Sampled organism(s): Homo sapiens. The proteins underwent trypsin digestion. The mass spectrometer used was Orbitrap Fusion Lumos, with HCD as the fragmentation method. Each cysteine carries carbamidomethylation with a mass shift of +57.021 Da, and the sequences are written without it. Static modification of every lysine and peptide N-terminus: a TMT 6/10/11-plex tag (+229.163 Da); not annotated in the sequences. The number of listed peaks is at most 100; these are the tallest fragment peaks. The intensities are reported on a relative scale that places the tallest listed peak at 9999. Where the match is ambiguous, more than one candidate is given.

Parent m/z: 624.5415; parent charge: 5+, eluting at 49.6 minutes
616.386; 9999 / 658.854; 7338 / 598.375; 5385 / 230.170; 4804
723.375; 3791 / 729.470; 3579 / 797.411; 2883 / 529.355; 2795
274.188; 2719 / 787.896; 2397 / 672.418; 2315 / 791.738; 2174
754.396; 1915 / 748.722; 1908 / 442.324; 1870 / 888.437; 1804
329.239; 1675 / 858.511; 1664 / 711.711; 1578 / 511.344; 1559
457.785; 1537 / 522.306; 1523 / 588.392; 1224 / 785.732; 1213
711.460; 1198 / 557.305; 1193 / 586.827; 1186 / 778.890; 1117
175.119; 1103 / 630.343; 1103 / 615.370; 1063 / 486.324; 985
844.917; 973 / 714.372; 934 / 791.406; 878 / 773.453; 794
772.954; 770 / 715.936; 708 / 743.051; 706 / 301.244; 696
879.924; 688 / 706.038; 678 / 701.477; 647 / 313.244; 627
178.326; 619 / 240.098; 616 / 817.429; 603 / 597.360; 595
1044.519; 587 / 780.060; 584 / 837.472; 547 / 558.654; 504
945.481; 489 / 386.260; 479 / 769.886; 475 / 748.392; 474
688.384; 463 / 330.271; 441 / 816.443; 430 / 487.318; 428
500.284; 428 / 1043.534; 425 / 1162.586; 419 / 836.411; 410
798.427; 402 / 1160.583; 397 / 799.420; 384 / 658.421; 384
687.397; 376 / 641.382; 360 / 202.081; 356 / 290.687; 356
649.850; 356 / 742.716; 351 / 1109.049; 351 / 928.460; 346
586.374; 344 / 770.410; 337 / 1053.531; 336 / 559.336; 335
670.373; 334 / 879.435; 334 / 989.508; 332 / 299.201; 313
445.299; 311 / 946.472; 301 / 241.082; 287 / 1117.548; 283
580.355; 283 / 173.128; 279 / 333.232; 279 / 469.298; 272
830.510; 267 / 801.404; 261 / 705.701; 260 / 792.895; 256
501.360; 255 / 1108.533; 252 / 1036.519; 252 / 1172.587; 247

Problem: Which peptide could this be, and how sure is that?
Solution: VLSSIEQKSNEEGSEEKGPEVR [firm]

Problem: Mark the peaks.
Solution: 175.119 = y(1); 202.081 = int. SN; 230.170 = tag ion; 274.188 = y(2); 301.244 = a(1); 329.239 = b(1); 442.324 = b(2); 445.299 = int. KS; 457.785 = y(6)²⁺; 486.324 = int. QK; 500.284 = y(4); 501.360 = a(3); 511.344 = b(3)-H2O; 522.306 = y(7)²⁺; 529.355 = b(3); 557.305 = y(5); 586.827 = y(8)²⁺; 588.392 = a(4); 597.360 = int. EQK-H2O; 598.375 = b(4)-H2O; 615.370 = int. EQK; 616.386 = b(4); 630.343 = y(9)²⁺; 641.382 = int. EKGP; 649.850 = y(10)-H2O²⁺; 658.854 = y(10)²⁺; 672.418 = b(8)²⁺; 687.397 = int. QKSN; 688.384 = int. KSNE; 701.477 = a(5); 711.460 = b(5)-H2O; 711.711 = y(15)³⁺; 714.372 = y(11)-H2O²⁺; 715.936 = b(9)²⁺; 723.375 = y(11)²⁺; 729.470 = b(5); 754.396 = y(16)³⁺; 772.954 = b(10)²⁺; 773.453 = b(10)²⁺ 13C; 778.890 = y(12)-H2O²⁺; 787.896 = y(12)²⁺; 797.411 = y(17)³⁺; 836.411 = y(13)-NH3²⁺; 837.472 = b(11)²⁺; 844.917 = y(13)²⁺; 858.511 = b(6); 879.435 = y(14)-H2O²⁺; 879.924 = y(14)-NH3²⁺; 888.437 = y(14)²⁺

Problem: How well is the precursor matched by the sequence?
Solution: The error is -1.6 ppm, given a calculated m/z of 624.5425.

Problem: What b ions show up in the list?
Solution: b1, b2, b3, b4, b5, b6, b8, b9, b10 and b11.

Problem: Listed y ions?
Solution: y1, y2, y4, y5, y6, y7, y8, y9, y10, y11, y12, y13, y14, y15, y16 and y17.

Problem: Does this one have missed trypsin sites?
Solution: 2 left uncut: after K8 and K17.